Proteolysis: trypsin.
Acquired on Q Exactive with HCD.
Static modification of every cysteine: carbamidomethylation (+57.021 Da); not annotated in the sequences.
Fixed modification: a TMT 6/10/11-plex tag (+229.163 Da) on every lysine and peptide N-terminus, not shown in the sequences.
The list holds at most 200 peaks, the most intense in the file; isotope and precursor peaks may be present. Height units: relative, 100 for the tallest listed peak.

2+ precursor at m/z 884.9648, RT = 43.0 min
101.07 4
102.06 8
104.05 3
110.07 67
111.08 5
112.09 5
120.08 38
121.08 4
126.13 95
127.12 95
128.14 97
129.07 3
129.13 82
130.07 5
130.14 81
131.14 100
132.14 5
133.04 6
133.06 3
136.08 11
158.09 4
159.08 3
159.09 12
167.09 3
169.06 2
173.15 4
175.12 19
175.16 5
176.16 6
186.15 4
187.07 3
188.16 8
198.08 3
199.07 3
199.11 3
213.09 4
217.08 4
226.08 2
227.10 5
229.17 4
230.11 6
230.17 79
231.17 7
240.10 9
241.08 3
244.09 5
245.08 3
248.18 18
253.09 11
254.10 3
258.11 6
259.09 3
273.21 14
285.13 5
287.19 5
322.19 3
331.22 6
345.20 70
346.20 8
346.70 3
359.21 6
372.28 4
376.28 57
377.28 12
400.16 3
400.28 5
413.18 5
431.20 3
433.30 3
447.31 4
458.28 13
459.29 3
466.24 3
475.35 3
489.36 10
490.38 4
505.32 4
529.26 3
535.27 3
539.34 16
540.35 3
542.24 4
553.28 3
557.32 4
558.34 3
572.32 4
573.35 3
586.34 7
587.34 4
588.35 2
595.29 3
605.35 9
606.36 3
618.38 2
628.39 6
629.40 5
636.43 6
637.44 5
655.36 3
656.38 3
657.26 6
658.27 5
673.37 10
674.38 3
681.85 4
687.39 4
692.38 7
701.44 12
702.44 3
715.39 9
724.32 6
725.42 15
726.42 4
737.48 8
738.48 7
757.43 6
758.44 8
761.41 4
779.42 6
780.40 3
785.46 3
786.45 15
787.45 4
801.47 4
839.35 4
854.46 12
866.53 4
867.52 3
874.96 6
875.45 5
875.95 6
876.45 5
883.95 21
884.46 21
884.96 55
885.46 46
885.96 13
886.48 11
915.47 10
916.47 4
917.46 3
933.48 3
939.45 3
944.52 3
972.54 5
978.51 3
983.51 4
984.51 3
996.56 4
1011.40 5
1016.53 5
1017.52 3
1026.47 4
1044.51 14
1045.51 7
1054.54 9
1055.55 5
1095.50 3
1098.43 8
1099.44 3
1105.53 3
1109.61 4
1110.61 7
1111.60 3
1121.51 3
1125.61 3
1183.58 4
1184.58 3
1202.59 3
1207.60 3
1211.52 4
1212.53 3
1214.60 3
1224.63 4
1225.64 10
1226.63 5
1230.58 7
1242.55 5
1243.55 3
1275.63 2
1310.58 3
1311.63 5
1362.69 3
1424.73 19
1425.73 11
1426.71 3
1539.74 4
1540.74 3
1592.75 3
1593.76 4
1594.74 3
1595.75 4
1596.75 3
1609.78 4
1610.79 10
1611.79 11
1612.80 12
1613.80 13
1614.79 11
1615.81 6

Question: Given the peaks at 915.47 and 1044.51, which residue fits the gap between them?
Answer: The match is glutamate (E): gap 129.04, residue mass 129.04.

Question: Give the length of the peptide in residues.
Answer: 10 residues in total.

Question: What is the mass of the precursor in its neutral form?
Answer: It is 1767.915 Da, since (m/z − 1.00728) × 2 gives that value.

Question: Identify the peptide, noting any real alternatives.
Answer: {"N[+0.9840]LQEAEEWYK": "99%"}

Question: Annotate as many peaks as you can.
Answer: 376.28 = y1 +K; 539.34 = y2 +Y; 725.42 = y3 +W; 854.46 = y4 +E; 983.51 = y5 +E; 1054.54 = y6 +A; 1183.58 = y7 +E; 1424.73 = y9 +LQ; 345.20 = b1 +N[+0.9840]; 458.28 = b2 +L; 586.34 = b3 +Q; 715.39 = b4 +E; 915.47 = b6 +AE; 1044.51 = b7 +E; 1230.58 = b8 +W; 558.34 = a3; 687.39 = a4; 1202.59 = a8; 884.96 = prec^2; 101.07 = immonium Q; 102.06 = immonium E; 136.08 = immonium Y; 159.09 = immonium W; 230.17 = cleaved tag; 126.13 = reporter; 127.12 = reporter; 128.14 = reporter; 129.13 = reporter; 130.14 = reporter; 131.14 = reporter; 132.14 = reporter isotope; 231.17 = cleaved tag isotope; 346.20 = b1 isotope; 377.28 = y1 isotope; 459.29 = b2 isotope; 540.35 = y2 isotope; 587.34 = b3 isotope; 726.42 = y3 isotope; 885.46 = prec^2 isotope; 885.96 = prec^2 2nd isotope; 916.47 = b6 isotope; 984.51 = y5 isotope; 1045.51 = b7 isotope; 1055.55 = y6 isotope; 1184.58 = y7 isotope; 1425.73 = y9 isotope

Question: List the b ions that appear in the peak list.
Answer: b1, b2, b3, b4, b6, b7 and b8.

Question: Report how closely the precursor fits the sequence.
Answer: Calculation gives m/z 884.9615, hence an error of +3.7 ppm.